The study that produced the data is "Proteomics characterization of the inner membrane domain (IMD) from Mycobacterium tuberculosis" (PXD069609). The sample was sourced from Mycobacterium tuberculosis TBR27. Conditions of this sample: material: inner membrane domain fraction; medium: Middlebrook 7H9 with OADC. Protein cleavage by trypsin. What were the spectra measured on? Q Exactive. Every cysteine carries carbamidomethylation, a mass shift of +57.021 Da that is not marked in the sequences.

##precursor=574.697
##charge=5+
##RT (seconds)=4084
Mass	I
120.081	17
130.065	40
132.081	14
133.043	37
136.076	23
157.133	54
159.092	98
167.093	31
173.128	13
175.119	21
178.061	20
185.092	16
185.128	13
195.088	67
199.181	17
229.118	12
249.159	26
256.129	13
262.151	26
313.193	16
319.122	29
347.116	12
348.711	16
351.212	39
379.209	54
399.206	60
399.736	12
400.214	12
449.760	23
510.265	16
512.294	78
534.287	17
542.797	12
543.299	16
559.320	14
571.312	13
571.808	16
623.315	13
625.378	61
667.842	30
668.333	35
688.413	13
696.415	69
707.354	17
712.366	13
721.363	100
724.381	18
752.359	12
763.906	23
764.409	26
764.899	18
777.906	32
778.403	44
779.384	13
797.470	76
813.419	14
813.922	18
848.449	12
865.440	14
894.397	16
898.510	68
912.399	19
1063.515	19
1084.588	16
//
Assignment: ALGHPSATLVGHADGGLACWTTALLHSR - 99%
Modified residues: only the fixed ones | Bond coverage: 16 of 27 | Measured neutral mass: 2868.449 Da | Order not shown by the fragments: A1-L2, G3-H4, P5-T8, L9-H12, A13-G16
Peak assignments:
imm C(cam): 133.043
a2: 157.133
imm W: 159.092
int(GH-28): 167.093
y1: 175.119
int(PS): 185.092
b2: 185.128
int(GH): 195.088
int(PSA): 256.129
y2: 262.151
y5(2+): 313.193
int(CW-28): 319.122
int(CW): 347.116
y6(2+): 348.711
a4: 351.212
b4: 379.209
y3: 399.206
y3 13C: 400.214
y8(2+): 449.760
y4: 512.294
y9-17(2+): 534.287
y9(2+): 542.797
y9(2+) 13C: 543.299
b12(2+): 571.312
b12(2+) 13C: 571.808
y5: 625.378
y6: 696.415
y20(3+): 712.366
b16(2+): 721.363
b17(2+): 777.906
b17(2+) 13C: 778.403
y7: 797.470
b18(2+): 813.419
b18(2+) 13C: 813.922
y8: 898.510
y9: 1084.588